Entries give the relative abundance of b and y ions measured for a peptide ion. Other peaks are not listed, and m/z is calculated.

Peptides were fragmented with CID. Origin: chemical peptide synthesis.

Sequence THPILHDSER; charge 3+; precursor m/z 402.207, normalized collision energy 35
152.584; 0.1 y2^2
175.119; 2.4 y1
196.100; 1.4 y3^2
239.114; 35.3 b2
304.162; 0.3 y2
322.143; 4.3 y5^2
336.167; 1.2 b3
350.200; 7.8 b6^2
378.685; 3.9 y6^2
391.194; 11.8 y3
435.227; 2.0 y7^2
449.251; 0.4 b4
451.230; 0.1 b8^2
483.754; 100.0 y8^2
506.221; 6.6 y4
515.751; 1.8 b9^2
552.283; 0.5 y9^2
562.335; 1.7 b5
643.279; 4.1 y5
699.394; 0.1 b6
756.363; 4.7 y6
814.421; 0.1 b7
869.448; 0.2 y7

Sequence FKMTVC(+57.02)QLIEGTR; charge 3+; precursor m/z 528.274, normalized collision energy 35
167.098; 0.4 y3^2
175.119; 3.2 y1
204.109; 0.2 b3^2
276.167; 14.0 y2
276.171; 14.0 b2
288.161; 8.0 y5^2
304.167; 0.8 b5^2
333.188; 37.0 y3
344.703; 2.1 y6^2
384.183; 5.0 b6^2
407.211; 2.0 b3
408.732; 2.7 y7^2
448.212; 12.9 b7^2
462.231; 100.0 y4
488.748; 21.3 y8^2
504.754; 32.3 b8^2
508.259; 6.7 b4
561.296; 25.8 b9^2
575.315; 70.3 y5
607.327; 22.6 b5
625.817; 12.6 b10^2
654.326; 17.3 y11^2
654.328; 17.3 b11^2
688.399; 15.9 y6
704.852; 2.6 b12^2
718.373; 2.4 y12^2
767.358; 4.8 b6
816.457; 6.2 y7
895.416; 5.6 b7
976.488; 2.5 y8
1008.501; 7.2 b8
1075.556; 0.2 y9
1121.585; 1.2 b9

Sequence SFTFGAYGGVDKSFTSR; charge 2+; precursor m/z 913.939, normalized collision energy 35
262.151; 0.7 y2
336.155; 4.5 b3
363.199; 4.9 y3
470.248; 0.7 y8^2
483.224; 0.8 b4
498.759; 0.7 y9^2
510.267; 9.4 y4
527.270; 4.7 y10^2
540.245; 1.6 b5
597.299; 29.3 y5
608.801; 15.4 y11^2
611.282; 6.9 b6
644.320; 10.5 y12^2
659.309; 1.0 b13^2
672.831; 28.2 y13^2
725.394; 60.5 y6
732.843; 0.2 b14^2
746.365; 51.4 y14^2
774.346; 5.3 b7
783.367; 1.3 b15^2
796.889; 66.7 y15^2
826.883; 0.8 b16^2
831.367; 1.9 b8
840.421; 31.4 y7
870.423; 10.3 y16^2
888.389; 2.9 b9
939.489; 9.3 y8
987.457; 5.3 b10
996.511; 29.3 y9
1053.532; 100.0 y10
1102.484; 11.3 b11
1216.596; 67.2 y11
1230.579; 3.0 b12
1287.633; 11.7 y12
1317.611; 4.4 b13
1344.654; 31.2 y13
1464.679; 3.0 b14
1491.723; 6.4 y14
1565.727; 2.1 b15
1592.770; 2.5 y15
1652.759; 1.4 b16

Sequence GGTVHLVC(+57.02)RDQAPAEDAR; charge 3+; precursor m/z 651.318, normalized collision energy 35
216.098; 0.5 b3
246.156; 26.1 y2
315.166; 0.5 b4
329.661; 1.4 y6^2
361.183; 1.1 y3
365.180; 0.1 y7^2
429.209; 0.1 y8^2
452.225; 4.4 b5
490.758; 2.0 b9^2
548.272; 5.8 b10^2
561.263; 1.0 y5
564.773; 1.9 y10^2
565.309; 8.1 b6
612.301; 10.9 b11^2
644.789; 12.1 y11^2
658.315; 9.1 y6
664.378; 3.5 b7
694.323; 20.3 y12^2
729.353; 3.2 y7
731.865; 2.3 b14^2
750.865; 27.4 y13^2
796.386; 3.2 b15^2
819.394; 36.5 y14^2
824.408; 1.4 b8
853.899; 100.0 b16^2
857.411; 2.7 y8
868.928; 1.6 y15^2
889.418; 1.3 b17^2
947.963; 0.1 y17^2
972.438; 0.7 y9
980.509; 1.0 b9
1095.536; 1.2 b10
1128.539; 0.1 y10
1223.595; 1.1 b11
1294.632; 5.1 b12
1591.765; 0.1 b15

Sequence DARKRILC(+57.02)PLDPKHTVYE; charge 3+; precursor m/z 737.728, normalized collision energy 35
236.137; 0.1 b4^2
311.124; 1.3 y2
314.188; 0.1 b5^2
343.172; 0.3 b3
410.192; 0.1 y3
427.272; 0.3 b7^2
437.227; 0.1 y7^2
471.267; 0.2 b4
507.287; 0.5 b8^2
511.240; 0.5 y4
551.282; 0.2 y9^2
555.814; 0.4 b9^2
612.356; 18.0 b10^2
627.369; 0.5 b5
648.299; 2.9 y5
669.869; 100.0 b11^2
679.824; 2.6 y11^2
718.396; 0.7 b12^2
740.453; 0.1 b6
776.394; 0.3 y6
782.443; 4.2 b13^2
850.972; 1.9 b14^2
853.537; 0.3 b7
870.959; 0.3 y14^2
873.446; 22.2 y7
901.496; 0.9 b15^2
935.006; 0.5 y15^2
951.031; 1.7 b16^2
988.473; 0.3 y8
1013.567; 0.1 b8
1032.562; 0.5 b17^2
1048.575; 0.3 y17^2
1101.557; 0.1 y9
1110.620; 0.1 b9
1198.610; 0.3 y10
1223.704; 0.1 b10
1338.731; 0.9 b11
1358.641; 0.1 y11
1435.784; 0.1 b12
1471.725; 0.1 y12
1584.809; 0.1 y13

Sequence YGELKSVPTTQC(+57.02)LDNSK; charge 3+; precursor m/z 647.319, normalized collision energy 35
221.092; 6.4 b2
232.111; 0.5 y4^2
234.145; 7.3 y2
288.653; 1.4 y5^2
296.160; 0.3 b5^2
348.188; 13.6 y3
350.135; 11.5 b3
368.668; 13.2 y6^2
389.211; 3.0 b7^2
432.698; 17.3 y7^2
463.215; 49.1 y4
463.219; 49.1 b4
483.221; 30.7 y8^2
488.261; 8.4 b9^2
533.745; 5.7 y9^2
538.785; 17.2 b10^2
576.299; 45.5 y5
582.272; 94.4 y10^2
591.314; 8.9 b5
602.814; 47.9 b11^2
631.806; 9.4 y11^2
678.346; 6.7 b6
682.829; 18.8 b12^2
736.329; 87.8 y6
739.369; 41.9 y13^2
739.371; 41.9 b13^2
777.414; 100.0 b7
795.911; 24.1 y14^2
796.885; 20.7 b14^2
853.906; 10.9 b15^2
860.433; 11.6 y15^2
864.388; 37.6 y7
874.467; 1.5 b8
888.943; 11.1 y16^2
897.422; 10.2 b16^2
965.436; 13.2 y8
975.515; 17.3 b9
1066.483; 4.9 y9
1076.562; 15.5 b10
1163.536; 3.9 y10
1204.621; 6.3 b11
1262.604; 0.2 y11
1349.637; 0.2 y12

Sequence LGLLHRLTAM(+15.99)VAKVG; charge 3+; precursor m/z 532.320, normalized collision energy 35
171.113; 1.3 b2
175.108; 3.7 y2
237.158; 0.6 y5^2
284.197; 11.9 b3
303.203; 4.4 y3
310.675; 1.4 y6^2
345.724; 2.9 b6^2
346.194; 2.9 y7^2
374.240; 2.7 y4
397.281; 4.0 b4
402.266; 4.9 b7^2
452.790; 9.1 b8^2
453.260; 9.1 y9^2
473.308; 5.1 y5
488.309; 7.8 b9^2
561.826; 6.9 b10^2
599.840; 49.5 y11^2
611.360; 10.6 b11^2
620.344; 4.4 y6
646.879; 100.0 b12^2
656.382; 30.4 y12^2
690.441; 3.1 b6
691.381; 5.3 y7
710.927; 16.6 b13^2
712.924; 10.3 y13^2
741.435; 9.8 y14^2
792.428; 2.9 y8
803.525; 1.4 b7
904.573; 1.2 b8
905.512; 1.1 y9
975.610; 1.4 b9
1122.645; 0.4 b10
1221.714; 0.4 b11
1292.751; 0.7 b12